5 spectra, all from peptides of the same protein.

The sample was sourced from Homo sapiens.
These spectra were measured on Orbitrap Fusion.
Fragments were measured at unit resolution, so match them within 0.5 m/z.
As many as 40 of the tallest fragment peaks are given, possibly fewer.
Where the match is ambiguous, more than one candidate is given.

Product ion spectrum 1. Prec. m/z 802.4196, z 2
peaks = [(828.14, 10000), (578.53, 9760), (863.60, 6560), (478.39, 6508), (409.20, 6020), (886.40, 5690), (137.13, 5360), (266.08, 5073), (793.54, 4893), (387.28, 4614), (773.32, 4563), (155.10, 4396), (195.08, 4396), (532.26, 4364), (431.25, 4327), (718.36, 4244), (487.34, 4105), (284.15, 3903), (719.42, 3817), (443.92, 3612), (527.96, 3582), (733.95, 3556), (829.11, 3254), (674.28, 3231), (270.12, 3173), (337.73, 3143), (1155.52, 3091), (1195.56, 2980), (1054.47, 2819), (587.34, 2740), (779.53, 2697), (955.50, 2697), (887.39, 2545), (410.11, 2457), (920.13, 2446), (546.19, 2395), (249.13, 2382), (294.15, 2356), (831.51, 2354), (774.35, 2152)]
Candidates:
#1 HGVDHQVISVTFEK[Label:13C(6)15N(2)] - 0.99
Peaks accounted for: 137.13 = y1-H2O; 155.10 = y1; 195.08 = b2; 266.08 = a3; 284.15 = y2; 294.15 = b3; 387.28 = b7++; 409.20 = b4; 431.25 = y3; 443.92 = b8++; 487.34 = b9++; 532.26 = y4; 546.19 = b5; 587.34 = b11++; 674.28 = b6; 718.36 = y6; 733.95 = y13++; 773.32 = b7; 774.35 = b7 isotope; 793.54 = precursor-H2O++; 831.51 = y7; 886.40 = b8; 887.39 = b8 isotope; 955.50 = b9-H2O; 1054.47 = b10-H2O; 1155.52 = b11-H2O; 1195.56 = y10

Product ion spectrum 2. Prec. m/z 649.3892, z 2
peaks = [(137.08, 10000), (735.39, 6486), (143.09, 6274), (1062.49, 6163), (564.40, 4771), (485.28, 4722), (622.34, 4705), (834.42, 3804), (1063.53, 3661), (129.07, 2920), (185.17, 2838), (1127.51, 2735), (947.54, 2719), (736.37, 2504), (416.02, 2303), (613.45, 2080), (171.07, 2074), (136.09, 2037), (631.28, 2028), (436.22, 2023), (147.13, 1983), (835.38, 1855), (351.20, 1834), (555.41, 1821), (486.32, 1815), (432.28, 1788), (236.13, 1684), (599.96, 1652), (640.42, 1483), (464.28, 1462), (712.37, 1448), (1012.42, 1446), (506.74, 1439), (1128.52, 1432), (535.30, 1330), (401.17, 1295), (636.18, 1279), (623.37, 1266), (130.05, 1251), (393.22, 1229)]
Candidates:
#1 VK[Label:13C(6)15N(2)]DLVLSVHNR[Label:13C(6)15N(4)] - 0.99
Peaks accounted for: 185.17 = y1; 236.13 = b2; 351.20 = b3; 436.22 = y3; 464.28 = b4; 535.30 = y4; 599.96 = y10++; 622.34 = y5; 623.37 = y5 isotope; 640.42 = precursor-H2O++; 735.39 = y6; 736.37 = y6 isotope; 834.42 = y7; 835.38 = y7 isotope; 947.54 = y8; 1062.49 = y9; 1063.53 = y9 isotope

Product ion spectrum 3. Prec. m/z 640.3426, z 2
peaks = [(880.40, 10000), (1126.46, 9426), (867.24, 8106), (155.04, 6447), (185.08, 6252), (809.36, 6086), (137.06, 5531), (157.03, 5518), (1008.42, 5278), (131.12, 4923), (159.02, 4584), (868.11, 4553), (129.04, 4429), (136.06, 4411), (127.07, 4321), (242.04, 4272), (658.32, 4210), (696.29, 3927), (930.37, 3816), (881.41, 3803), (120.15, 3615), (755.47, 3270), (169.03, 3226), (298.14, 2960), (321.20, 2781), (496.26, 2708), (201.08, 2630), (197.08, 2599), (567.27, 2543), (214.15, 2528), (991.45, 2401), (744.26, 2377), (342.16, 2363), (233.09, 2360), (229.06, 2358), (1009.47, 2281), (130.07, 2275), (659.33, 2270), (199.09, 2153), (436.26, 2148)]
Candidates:
#1 SALQALEMDR[Label:13C(6)15N(4)]K[Label:13C(6)15N(2)] - 0.99
Peaks accounted for: 131.12 = a2; 137.06 = y1-H2O; 155.04 = y1; 159.02 = b2; 321.20 = y2; 436.26 = y3; 567.27 = y4; 696.29 = y5; 809.36 = y6; 880.40 = y7; 881.41 = y7 isotope; 991.45 = y8-NH3; 1008.42 = y8; 1009.47 = y8 isotope

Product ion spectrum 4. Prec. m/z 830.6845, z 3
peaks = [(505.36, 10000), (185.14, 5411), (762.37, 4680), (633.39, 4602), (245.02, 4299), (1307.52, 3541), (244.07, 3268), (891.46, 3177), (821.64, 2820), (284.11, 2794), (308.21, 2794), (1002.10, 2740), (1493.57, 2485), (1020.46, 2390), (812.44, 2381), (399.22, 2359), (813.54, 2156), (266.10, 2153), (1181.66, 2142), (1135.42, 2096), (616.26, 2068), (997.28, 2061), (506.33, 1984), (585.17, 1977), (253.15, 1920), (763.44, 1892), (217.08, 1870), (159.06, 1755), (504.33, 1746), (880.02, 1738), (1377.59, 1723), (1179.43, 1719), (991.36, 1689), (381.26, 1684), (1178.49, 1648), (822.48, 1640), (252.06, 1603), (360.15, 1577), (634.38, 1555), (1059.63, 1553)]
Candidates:
#1 GADEDDEK[Label:13C(6)15N(2)]EWGDDEEEQPSK[Label:13C(6)15N(2)]R[Label:13C(6)15N(4)] - 0.99
Peaks accounted for: 159.06 = Imm-W; 185.14 = y1; 244.07 = b3; 253.15 = y4++; 505.36 = y4; 506.33 = y4 isotope; 585.17 = b6-H2O; 616.26 = y5-NH3; 633.39 = y5; 634.38 = y5 isotope; 762.37 = y6; 763.44 = y6 isotope; 880.02 = y14++; 891.46 = y7; 997.28 = b9; 1002.10 = y16++; 1020.46 = y8; 1059.63 = y17++; 1135.42 = y9; 1181.66 = y19++; 1307.52 = y11; 1493.57 = y12

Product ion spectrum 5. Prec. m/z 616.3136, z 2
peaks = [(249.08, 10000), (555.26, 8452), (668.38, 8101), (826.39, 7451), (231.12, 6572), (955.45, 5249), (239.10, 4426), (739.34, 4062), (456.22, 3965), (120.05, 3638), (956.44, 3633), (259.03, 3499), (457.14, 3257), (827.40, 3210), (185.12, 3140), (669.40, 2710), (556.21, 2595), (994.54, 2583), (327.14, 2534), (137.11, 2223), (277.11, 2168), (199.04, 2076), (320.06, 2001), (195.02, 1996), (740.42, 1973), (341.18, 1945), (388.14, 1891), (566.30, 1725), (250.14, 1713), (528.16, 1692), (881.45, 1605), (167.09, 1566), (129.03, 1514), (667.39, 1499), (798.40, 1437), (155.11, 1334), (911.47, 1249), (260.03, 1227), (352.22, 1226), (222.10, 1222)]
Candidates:
#1 EFESAIVEAAR[Label:13C(6)15N(4)] - 0.99
Peaks accounted for: 120.05 = Imm-F; 167.09 = y1-H2O; 185.12 = y1; 239.10 = y2-NH3; 249.08 = a2; 259.03 = b2-H2O; 277.11 = b2; 327.14 = y3; 388.14 = b3-H2O; 456.22 = y4; 555.26 = y5; 556.21 = y5 isotope; 668.38 = y6; 669.40 = y6 isotope; 739.34 = y7; 740.42 = y7 isotope; 826.39 = y8; 827.40 = y8 isotope; 955.45 = y9; 956.44 = y9 isotope

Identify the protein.
Spliceosome associated factor 3, U4/U6 recycling protein (SART3, Q15020).

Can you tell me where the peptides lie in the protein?
EFESAIVEAAR (233-243), VKDLVLSVHNR (360-370), HGVDHQVISVTFEK (392-405), GADEDDEKEWGDDEEEQPSKR (624-644), SALQALEMDRK (758-768).

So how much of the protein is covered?
68 of 963 residues (7%).